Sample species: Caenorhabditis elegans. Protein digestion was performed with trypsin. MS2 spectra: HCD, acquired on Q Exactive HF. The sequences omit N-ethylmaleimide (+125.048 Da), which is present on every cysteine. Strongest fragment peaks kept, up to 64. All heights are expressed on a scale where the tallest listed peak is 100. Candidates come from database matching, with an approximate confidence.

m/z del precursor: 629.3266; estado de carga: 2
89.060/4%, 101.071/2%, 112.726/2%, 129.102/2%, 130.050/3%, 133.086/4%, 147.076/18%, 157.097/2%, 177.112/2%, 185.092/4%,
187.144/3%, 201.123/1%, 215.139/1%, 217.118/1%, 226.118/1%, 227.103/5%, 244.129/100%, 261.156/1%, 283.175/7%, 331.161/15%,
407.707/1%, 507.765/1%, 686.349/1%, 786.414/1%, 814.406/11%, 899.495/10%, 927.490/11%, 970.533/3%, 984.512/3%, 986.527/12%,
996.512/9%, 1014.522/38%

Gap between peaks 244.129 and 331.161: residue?
The gap equals 87.032 and corresponds to serine (S), which has a residue mass of 87.032.

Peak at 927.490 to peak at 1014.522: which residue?
Taking the difference yields 87.032, in agreement with serine (S), residue mass 87.032.

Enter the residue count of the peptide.
Peptide length = 11 residues.

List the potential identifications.
TIREEGQISPQ - secure, 99%

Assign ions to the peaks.
immonium Q: 101.071
y1-NH3: 130.050
y1: 147.076
int(SP-CO): 157.097
int(SP): 185.092
a2: 187.144
int(IS): 201.123
b2: 215.139
y2-H2O: 226.118
y2-NH3: 227.103
y2: 244.129
y3: 331.161
b7++: 407.707
b9++: 507.765
b6: 686.349
a7: 786.414
b7: 814.406
a8: 899.495
b8: 927.490
a9: 986.527
b9-H2O: 996.512
b9: 1014.522

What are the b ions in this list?
b2, b6, b7, b8 and b9.